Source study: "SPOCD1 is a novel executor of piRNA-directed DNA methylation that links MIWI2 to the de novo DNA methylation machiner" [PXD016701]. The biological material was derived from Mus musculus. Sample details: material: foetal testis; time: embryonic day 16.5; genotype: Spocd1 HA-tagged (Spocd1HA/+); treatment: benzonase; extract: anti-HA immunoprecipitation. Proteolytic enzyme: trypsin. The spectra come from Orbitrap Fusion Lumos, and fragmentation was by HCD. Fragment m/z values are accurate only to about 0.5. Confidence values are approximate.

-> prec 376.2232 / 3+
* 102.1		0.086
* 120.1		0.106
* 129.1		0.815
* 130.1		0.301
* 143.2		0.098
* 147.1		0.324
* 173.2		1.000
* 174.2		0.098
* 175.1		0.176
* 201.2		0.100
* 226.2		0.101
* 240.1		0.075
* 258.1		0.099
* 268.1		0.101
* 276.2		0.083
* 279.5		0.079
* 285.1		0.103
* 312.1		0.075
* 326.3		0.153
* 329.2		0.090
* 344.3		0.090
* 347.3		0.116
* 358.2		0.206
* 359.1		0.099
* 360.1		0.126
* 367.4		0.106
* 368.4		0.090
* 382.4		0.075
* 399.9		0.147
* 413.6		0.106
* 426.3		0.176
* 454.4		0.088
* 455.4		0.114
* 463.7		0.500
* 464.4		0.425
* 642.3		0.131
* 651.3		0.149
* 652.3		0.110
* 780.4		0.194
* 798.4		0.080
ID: SIKRPPTAEK (high, 99%)
Chemical formula: C49H87N15O15 | Precursor error: -2.5 ppm | Intensity explained: 55% | Bond coverage: 6 of 9 | Organism: Mus musculus | Observed mass: 1125.648 Da
Peak annotations:
* 102.1		0.086 ?
* 120.1		0.106 ?
* 129.1		0.815 y1-H2O
* 130.1		0.301 ?
* 143.2		0.098 ?
* 147.1		0.324 y1
* 173.2		1.000 a2
* 174.2		0.098 ?
* 175.1		0.176 ?
* 201.2		0.100 b2
* 226.2		0.101 ?
* 240.1		0.075 ?
* 258.1		0.099 y2-H2O
* 268.1		0.101 ?
* 276.2		0.083 y2
* 279.5		0.079 ?
* 285.1		0.103 ?
* 312.1		0.075 b3-NH3
* 326.3		0.153 ?
* 329.2		0.090 b3
* 344.3		0.090 ?
* 347.3		0.116 y3
* 358.2		0.206 ?
* 359.1		0.099 ?
* 360.1		0.126 ?
* 367.4		0.106 ?
* 368.4		0.090 ?
* 382.4		0.075 ?
* 399.9		0.147 y7^2
* 413.6		0.106 ?
* 426.3		0.176 b8^2
* 454.4		0.088 ?
* 455.4		0.114 ?
* 463.7		0.500 y8^2
* 464.4		0.425 ?
* 642.3		0.131 y6
* 651.3		0.149 ?
* 652.3		0.110 ?
* 780.4		0.194 b7
* 798.4		0.080 y7